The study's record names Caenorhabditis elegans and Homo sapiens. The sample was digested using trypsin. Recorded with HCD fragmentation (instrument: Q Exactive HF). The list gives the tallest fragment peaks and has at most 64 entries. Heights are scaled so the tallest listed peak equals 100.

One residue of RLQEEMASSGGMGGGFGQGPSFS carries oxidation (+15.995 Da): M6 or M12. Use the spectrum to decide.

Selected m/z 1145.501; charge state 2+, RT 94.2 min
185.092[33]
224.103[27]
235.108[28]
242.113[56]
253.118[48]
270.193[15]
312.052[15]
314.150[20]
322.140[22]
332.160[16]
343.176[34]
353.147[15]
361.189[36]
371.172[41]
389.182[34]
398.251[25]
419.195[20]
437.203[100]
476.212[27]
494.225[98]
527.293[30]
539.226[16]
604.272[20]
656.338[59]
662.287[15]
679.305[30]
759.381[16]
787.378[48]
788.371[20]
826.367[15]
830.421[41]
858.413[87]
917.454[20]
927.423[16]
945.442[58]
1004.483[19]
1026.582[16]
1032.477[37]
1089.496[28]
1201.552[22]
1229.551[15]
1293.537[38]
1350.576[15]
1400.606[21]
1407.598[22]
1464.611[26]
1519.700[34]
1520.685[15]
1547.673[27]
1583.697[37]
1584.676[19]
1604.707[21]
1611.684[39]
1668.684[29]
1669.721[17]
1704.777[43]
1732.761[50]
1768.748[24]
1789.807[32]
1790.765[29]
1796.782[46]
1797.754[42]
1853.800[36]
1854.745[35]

The residue carrying it is M12: RLQEEMASSGGM[Oxidation]GGGFGQGPSFS. Putting the modification on M12 matches b6+ at 787.378, b7+ at 858.413 and b8+ at 945.442; putting it on M6 does not.

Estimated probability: 0.99
Ion assignments: 185.092 = internal PS, 224.103 = internal GPS-H2O, 235.108 = y2-H2O+, 242.113 = internal GPS, 253.118 = y2+, 270.193 = b2+, 314.150 = internal PSF-H2O, 322.140 = y3-H2O+, 332.160 = internal PSF, 389.182 = internal GPSF, 398.251 = b3+, 419.195 = y4-H2O+, 437.203 = y4+, 476.212 = y5-H2O+, 494.225 = y5+, 527.293 = b4+, 604.272 = y6-H2O+, 656.338 = b5+, 679.305 = y7+, 759.381 = a6+, 787.378 = b6+, 826.367 = y8+, 830.421 = a7+, 858.413 = b7+, 917.454 = a8+, 945.442 = b8+, 1004.483 = a9+, 1032.477 = b9+, 1089.496 = b10+, 1229.551 = b12-CH4SO+, 1350.576 = b13+, 1407.598 = b14+, 1464.611 = b15+, 1583.697 = a16+, 1604.707 = b17-CH4SO+, 1611.684 = b16+, 1732.761 = b18-CH4SO+, 1796.782 = b18+, 1853.800 = b19+